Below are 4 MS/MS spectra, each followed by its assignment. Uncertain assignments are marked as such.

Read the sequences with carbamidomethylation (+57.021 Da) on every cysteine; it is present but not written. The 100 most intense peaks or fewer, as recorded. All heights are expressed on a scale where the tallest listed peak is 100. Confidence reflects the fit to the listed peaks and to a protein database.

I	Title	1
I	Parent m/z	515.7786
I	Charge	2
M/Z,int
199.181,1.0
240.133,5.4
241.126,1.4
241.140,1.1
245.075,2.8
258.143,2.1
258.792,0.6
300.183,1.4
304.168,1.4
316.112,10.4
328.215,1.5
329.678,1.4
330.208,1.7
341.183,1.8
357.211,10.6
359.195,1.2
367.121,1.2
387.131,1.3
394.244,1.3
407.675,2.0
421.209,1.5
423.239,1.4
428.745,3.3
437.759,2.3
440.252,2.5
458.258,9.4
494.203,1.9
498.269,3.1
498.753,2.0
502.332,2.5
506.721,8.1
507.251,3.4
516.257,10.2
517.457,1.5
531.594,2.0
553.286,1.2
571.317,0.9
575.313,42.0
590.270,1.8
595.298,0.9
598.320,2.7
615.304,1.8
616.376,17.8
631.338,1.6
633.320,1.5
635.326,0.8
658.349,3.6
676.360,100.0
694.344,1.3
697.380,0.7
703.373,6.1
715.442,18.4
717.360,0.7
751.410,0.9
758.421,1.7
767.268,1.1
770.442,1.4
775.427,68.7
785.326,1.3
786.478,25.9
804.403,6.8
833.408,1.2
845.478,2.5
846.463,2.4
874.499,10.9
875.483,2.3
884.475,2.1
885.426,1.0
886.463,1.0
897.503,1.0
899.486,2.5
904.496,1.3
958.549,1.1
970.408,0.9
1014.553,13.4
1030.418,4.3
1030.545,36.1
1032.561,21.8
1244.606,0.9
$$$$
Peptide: DEAVNK[+86.0368]IR, favoured, 65%
Marked peaks: 502.332 y3, 616.376 y4, 715.442 y5, 786.478 y6, 245.075 b2, 316.112 b3, 897.503 y7-H2O, 1030.545 precursor

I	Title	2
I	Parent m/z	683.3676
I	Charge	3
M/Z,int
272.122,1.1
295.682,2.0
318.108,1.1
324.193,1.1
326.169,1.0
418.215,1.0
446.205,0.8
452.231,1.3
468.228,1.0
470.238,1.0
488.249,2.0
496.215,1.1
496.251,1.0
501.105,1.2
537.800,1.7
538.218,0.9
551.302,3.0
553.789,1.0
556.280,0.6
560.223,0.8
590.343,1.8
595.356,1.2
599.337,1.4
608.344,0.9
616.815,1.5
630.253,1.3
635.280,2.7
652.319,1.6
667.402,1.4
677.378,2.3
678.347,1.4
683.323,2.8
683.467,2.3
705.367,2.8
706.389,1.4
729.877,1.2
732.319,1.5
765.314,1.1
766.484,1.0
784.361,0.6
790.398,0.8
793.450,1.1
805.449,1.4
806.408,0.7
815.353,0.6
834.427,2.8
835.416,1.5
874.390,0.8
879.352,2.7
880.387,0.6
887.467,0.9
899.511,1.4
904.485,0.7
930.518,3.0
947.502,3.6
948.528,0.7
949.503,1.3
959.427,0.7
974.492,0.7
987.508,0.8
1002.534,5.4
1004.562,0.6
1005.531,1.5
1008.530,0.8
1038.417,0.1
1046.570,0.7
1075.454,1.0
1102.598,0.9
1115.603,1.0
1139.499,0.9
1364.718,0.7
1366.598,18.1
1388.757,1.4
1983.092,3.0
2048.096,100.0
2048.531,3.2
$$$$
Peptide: STM[+15.9949]KPVQK[+86.0368]VLEDSDLKK, outside chance, 35%
Marked peaks: 590.343 y5, 295.682 y5++, 705.367 y6, 834.427 y7, 947.502 y8, 1046.570 y9, 1388.757 y11, 930.518 y15++, 1002.534 b8, 551.302 b9++, 729.877 b12++, 272.122 b3-CH4SO, 318.108 b3-H2O, 446.205 b4-H2O, 599.337 b10-NH3++, 677.378 precursor-H2O+++, 2048.096 precursor

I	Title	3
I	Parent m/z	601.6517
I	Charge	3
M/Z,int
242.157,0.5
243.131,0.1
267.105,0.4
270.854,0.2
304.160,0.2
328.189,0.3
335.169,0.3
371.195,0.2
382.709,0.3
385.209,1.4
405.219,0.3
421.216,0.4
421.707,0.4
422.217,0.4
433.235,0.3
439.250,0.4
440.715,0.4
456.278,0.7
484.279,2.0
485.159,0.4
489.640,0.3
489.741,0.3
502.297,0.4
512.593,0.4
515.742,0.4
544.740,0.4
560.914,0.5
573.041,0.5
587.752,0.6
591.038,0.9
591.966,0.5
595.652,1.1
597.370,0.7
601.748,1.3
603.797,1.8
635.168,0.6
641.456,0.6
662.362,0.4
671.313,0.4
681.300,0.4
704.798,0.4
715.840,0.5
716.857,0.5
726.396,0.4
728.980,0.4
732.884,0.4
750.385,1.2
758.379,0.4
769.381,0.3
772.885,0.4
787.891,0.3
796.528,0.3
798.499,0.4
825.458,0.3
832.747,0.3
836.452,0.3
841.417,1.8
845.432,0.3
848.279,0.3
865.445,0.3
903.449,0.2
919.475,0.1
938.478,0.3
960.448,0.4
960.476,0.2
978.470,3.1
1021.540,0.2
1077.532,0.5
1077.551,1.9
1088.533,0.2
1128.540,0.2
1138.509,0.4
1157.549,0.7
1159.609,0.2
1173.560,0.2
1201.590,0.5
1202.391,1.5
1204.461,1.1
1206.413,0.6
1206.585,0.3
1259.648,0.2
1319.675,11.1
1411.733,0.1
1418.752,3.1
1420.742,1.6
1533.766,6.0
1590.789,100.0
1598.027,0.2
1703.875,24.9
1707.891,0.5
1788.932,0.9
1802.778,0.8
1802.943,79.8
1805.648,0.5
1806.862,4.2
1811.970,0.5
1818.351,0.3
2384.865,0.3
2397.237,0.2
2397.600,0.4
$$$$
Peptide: VLGDVIEVHGK[+86.0368]HEER, probable, 85%
Modifications: hydroxyisobutyrylation on K11 | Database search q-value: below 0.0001 | From protein: Alpha-crystallin B chain (Cryab, P23927)
Marked peaks: 304.160 y2, 841.417 y6, 421.216 y6++, 978.470 y7, 489.741 y7++, 1077.551 y8, 1206.585 y9, 603.797 y9++, 1319.675 y10, 1418.752 y11, 1533.766 y12, 1590.789 y13, 1703.875 y14, 385.209 b4, 484.279 b5, 726.396 b7, 960.476 y7-H2O, 758.379 y12-H2O++, 595.652 precursor-H2O+++, 1802.943 precursor, 328.189 int. DVI

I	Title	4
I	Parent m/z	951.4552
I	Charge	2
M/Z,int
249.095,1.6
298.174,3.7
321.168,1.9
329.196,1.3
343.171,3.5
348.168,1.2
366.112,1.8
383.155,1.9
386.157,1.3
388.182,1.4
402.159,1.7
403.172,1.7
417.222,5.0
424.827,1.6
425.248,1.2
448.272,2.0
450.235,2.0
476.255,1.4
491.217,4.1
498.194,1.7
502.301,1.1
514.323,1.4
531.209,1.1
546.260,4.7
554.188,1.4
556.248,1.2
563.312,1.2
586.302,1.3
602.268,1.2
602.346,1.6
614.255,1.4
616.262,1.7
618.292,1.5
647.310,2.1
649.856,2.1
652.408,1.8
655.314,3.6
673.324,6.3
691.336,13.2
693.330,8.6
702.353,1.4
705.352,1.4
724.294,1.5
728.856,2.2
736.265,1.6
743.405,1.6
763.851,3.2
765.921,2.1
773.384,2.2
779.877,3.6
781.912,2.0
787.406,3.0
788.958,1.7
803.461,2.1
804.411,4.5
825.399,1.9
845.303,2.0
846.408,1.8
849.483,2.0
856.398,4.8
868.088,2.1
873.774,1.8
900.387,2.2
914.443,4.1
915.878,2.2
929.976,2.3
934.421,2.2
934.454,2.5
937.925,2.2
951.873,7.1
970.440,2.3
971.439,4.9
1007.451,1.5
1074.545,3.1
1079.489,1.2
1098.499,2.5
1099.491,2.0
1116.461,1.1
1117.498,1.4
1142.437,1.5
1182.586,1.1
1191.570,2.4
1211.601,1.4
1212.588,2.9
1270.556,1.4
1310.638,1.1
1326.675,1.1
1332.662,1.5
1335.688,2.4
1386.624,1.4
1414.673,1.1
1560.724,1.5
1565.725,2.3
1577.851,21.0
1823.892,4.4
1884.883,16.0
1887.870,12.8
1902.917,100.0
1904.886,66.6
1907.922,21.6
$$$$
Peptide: EK[+86.0368]M[+15.9949]TVLQNYFEQNR, outside chance, 30%
Marked peaks: 417.222 y3, 546.260 y4, 693.330 y5, 856.398 y6, 970.440 y7, 1098.499 y8, 1211.601 y9, 1310.638 y10, 779.877 y12++, 491.217 b3, 691.336 b5, 804.411 b6, 647.310 y10-NH3++, 673.324 b5-H2O, 787.406 b6-NH3, 1191.570 b9-H2O

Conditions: Taxon: Mus musculus. The protease used was trypsin. Instrument for these spectra: timsTOF Pro. Where isotope peaks gave a fragment's charge, it was converted to its singly charged m/z.